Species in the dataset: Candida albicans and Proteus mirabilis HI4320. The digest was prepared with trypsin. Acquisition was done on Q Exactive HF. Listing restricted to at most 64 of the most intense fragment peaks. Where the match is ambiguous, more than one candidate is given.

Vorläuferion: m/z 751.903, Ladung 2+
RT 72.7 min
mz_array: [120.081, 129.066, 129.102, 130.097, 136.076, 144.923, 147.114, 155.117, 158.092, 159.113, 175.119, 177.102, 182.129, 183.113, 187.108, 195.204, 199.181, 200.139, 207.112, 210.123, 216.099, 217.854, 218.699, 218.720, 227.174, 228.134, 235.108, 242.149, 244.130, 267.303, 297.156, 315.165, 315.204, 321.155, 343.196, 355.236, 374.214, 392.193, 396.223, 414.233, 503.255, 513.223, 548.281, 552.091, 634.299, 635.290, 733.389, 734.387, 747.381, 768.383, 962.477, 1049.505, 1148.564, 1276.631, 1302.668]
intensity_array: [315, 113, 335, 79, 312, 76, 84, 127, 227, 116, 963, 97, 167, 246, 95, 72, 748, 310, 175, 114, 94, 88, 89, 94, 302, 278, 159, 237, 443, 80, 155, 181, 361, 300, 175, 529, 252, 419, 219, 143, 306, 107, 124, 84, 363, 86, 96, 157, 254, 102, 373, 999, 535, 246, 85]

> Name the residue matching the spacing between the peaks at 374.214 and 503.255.
That is a gap of 129.041, so it matches glutamate (E) (residue mass 129.043).

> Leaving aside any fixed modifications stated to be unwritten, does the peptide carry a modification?
No, none to report.

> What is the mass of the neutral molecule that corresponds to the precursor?
Computed: 1501.791 Da. Method: (m/z − 1.00728) × 2.

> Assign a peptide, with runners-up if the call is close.
IIQVSSQLMEQAR (prob. 0.99)

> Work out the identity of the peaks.
175.119 y1; 374.214 y3; 503.255 y4; 634.299 y5; 747.381 y6; 962.477 y8; 1049.505 y9; 1148.564 y10; 1276.631 y11; 227.174 b2; 355.236 b3; 158.092 y1-NH3; 199.181 a2; 159.113 internal-VS-CO; 187.108 internal-VS; 200.139 internal-QV-CO; 216.099 internal-SQ; 228.134 internal-QV; 242.149 internal-IQ; 297.156 internal-QVS-H2O; 315.165 internal-QVS

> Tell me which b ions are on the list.
b2 and b3.

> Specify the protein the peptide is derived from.
Mechanosensitive ion channel (PMI3354, B4F1Z4, Proteus mirabilis), residues 112 to 124.

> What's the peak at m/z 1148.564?
The peak at m/z 1148.564 is the ion y10, which here means the last 10 residues (VSSQLMEQAR), charge 1+.